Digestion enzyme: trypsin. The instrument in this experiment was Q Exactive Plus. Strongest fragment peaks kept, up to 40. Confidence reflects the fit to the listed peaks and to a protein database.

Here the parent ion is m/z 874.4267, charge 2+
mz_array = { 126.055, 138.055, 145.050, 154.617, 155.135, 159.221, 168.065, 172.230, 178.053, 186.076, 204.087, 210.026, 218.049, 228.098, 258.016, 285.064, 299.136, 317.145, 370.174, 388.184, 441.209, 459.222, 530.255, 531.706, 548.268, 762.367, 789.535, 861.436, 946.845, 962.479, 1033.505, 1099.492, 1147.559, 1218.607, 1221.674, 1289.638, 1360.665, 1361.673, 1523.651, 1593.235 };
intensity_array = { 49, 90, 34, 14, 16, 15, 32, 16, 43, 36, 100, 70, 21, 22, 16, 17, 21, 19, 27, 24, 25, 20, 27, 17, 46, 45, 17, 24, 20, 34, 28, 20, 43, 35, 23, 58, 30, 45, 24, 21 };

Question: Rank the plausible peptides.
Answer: ASSAAAAANATVVDSNAEK (confidence 99%)

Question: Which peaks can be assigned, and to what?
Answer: 228.10 = b3-H2O | 299.14 = b4-H2O | 317.15 = b4 | 370.17 = b5-H2O | 388.18 = b5 | 441.21 = b6-H2O | 459.22 = b6 | 530.26 = b7 | 548.27 = y5 | 762.37 = y7 | 861.44 = y8 | 962.48 = y9 | 1033.51 = y10 | 1147.56 = y11 | 1218.61 = y12 | 1289.64 = y13 | 1360.67 = y14 | 1361.67 = y14 isotope